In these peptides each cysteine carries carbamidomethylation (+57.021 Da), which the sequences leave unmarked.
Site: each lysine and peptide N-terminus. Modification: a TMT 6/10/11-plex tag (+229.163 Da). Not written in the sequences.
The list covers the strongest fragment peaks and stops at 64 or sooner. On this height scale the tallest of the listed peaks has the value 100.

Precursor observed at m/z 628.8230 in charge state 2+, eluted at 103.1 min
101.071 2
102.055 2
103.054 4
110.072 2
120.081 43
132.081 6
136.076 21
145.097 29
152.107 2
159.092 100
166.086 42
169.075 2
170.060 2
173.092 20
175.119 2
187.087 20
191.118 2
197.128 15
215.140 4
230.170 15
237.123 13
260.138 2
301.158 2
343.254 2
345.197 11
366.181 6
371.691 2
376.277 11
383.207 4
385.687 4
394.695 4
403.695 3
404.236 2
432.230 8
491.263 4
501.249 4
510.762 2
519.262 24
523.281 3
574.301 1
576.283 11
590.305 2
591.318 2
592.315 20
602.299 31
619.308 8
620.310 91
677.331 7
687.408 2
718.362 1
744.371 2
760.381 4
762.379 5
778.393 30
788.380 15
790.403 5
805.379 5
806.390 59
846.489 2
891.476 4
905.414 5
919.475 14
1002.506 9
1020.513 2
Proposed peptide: DSSTWLTAF, probability 99%
PTMs: only the fixed ones | Elemental formula: C55[13C]4H86N11[15N]O18 | Monoisotopic mass: 1255.6288 Da | Share of listed intensity explained: 78% | Backbone bonds with an ion: 8 of 8 | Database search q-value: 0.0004 | From protein: C4a anaphylatoxin (A0ABI7YU38) | Residues: 1177-1185
Ions assigned:
imm. F	120.081
internal TA-CO	145.097
imm. W	159.092
y1	166.086
internal TA	173.092
internal LT-H2O	197.128
internal LT	215.140
intact tag	230.170
y2	237.123
b1	345.197
a2	404.236
b2	432.230
a3	491.263
b3-H2O	501.249
b3	519.262
a4	592.315
b4-H2O	602.299
b4	620.310
a5	778.393
b5-H2O	788.380
b5	806.390
a6	891.476
b6	919.475
b7-H2O	1002.506
b7	1020.513

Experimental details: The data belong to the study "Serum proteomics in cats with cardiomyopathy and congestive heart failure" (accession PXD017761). Species sampled: Felis catus. The sample: material: serum. Cleavage enzyme: trypsin. MS used: Q Exactive.